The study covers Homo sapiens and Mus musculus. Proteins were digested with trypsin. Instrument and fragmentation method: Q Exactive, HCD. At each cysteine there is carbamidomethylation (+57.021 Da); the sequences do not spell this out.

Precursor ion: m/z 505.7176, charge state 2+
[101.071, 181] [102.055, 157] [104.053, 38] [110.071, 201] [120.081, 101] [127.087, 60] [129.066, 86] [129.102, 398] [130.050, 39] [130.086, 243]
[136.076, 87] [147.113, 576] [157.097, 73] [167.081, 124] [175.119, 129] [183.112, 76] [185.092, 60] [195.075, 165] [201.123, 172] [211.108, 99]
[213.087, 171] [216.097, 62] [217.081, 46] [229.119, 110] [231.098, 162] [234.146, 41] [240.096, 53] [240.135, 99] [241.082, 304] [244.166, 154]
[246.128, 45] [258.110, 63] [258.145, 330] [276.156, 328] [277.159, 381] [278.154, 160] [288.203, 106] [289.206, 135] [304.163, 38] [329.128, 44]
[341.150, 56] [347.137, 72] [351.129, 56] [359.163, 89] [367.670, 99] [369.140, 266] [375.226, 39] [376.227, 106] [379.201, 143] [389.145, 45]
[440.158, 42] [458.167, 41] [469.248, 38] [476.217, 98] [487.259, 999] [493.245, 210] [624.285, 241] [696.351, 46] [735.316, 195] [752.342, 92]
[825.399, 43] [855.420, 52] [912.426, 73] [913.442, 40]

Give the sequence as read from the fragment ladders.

Precursor record: m/z 505.7176 | charge 2+ | neutral mass 1009.421 Da.

With water plus a proton (19.018) as the starting point, the y ladder from the C-terminus reads:
y1 147.113: +128.095 = K
y2 278.154: +131.041 = M
y3 379.201: +101.047 = T
y4 493.245: +114.044 = N
y5 624.285: +131.040 = M
y6 752.342: +128.057 = Q
Last y -> MH+ (whole peptide): 258.09 = a mass that would fit E + E

Sequence with mass gaps: [258.09 Da]QMNTMK.

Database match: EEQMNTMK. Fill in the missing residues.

258.09 Da is EE, whose residues add up to 258.085.
Its calculated mass is 1009.421 Da, and the precursor gives 1009.421.

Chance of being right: 99%
Peak labels: {"y1": 147.113, "y2": 278.154, "y3": 379.201, "y4": 493.245, "y5": 624.285, "y6": 752.342, "y1-H2O": 129.102, "y1-NH3": 130.086, "y4-NH3": 476.217, "y6-NH3": 735.316, "y6-H2O 2+": 367.670, "b2-H2O": 241.082, "b3-H2O": 369.140, "a1": 102.055, "a2": 231.098, "internal-MNT-H2O": 329.128, "internal-MNT": 347.137, "Imm-Q": 101.071, "Imm-M": 104.053}